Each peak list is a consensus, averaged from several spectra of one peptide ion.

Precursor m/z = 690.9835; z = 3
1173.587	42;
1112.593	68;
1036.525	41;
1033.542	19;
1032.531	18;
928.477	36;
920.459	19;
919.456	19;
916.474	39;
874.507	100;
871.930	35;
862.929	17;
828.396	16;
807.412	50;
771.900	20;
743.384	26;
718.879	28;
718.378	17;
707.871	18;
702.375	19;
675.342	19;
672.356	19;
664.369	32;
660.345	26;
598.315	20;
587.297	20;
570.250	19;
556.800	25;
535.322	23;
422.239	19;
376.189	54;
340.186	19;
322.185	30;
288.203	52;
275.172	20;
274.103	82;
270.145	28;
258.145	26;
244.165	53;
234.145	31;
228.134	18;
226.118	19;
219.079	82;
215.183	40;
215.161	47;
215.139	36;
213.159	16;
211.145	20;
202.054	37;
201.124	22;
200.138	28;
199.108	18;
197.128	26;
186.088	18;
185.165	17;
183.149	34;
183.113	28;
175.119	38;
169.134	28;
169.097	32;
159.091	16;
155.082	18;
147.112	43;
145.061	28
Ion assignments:
ion	m/z
b2	145.061
y1	147.112
y2-NH3	258.145
b3	274.103
y2	275.172
y3	422.239
y4	535.322
y5	664.369
y7	874.507
Interpretation: SGEIDMTN[Deamidated]NSM[Oxidation]PIELFQK
Est. probability: 0.30
Lower-ranked matches: SGEIDMTNN[Deamidated]SM[Oxidation]PIELFQK 0.30; SGEIDM[Oxidation]TN[Deamidated]NSMPIELFQK 0.25
The site of the modification is ambiguous.
Source protein: Periplasmic oligopeptide-binding protein OppA (oppA, P23843)

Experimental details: This one is from Escherichia coli. Fragmentation mode: HCD.